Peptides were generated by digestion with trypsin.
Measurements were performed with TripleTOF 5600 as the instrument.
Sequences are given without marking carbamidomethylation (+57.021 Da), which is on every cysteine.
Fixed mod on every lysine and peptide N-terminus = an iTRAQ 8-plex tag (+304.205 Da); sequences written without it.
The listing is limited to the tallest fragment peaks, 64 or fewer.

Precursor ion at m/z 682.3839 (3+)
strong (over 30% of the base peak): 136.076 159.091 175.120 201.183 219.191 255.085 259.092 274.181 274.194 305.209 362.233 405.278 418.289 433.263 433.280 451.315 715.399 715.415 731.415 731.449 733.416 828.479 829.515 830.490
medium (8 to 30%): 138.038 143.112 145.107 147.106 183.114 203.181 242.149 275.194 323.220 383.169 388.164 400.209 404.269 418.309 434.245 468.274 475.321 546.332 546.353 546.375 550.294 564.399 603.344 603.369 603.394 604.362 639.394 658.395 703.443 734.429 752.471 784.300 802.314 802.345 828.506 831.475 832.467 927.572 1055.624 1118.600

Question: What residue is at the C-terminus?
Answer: Arginine, symbol R.

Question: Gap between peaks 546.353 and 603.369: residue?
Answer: The distance between the peaks is 57.016, which fits the residue mass of glycine (G), 57.021.

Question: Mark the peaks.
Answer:
| m/z | ion |
|---|---|
| 175.120 | y1 |
| 658.395 | y6 |
| 715.415 | y7 |
| 828.506 | y8 |
| 927.572 | y9 |
| 1055.624 | y10 |
| 362.233 | b1 |
| 433.263 | b2 |
| 546.353 | b3 |
| 603.369 | b4 |
| 731.449 | b5 |
| 830.490 | b6 |
| 1118.600 | b8 |
| 405.278 | a2 |
| 703.443 | a5 |
| 242.149 | AIG internal |
| 388.164 | QVC internal |

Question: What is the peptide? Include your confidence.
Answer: GAIGQVCQVIGAVVDVR (prob. 99%)

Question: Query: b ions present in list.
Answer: b1, b2, b3, b4, b5, b6 and b8.

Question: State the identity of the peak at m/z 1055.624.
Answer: m/z 1055.624 corresponds to y10, i.e. the last 10 residues (QVIGAVVDVR), charge 1+.

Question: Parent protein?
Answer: ATP synthase subunit beta (Ahy_B09g099922, A0A444XW75), residues 87 to 103; the same sequence is also encoded elsewhere (other genes: 1).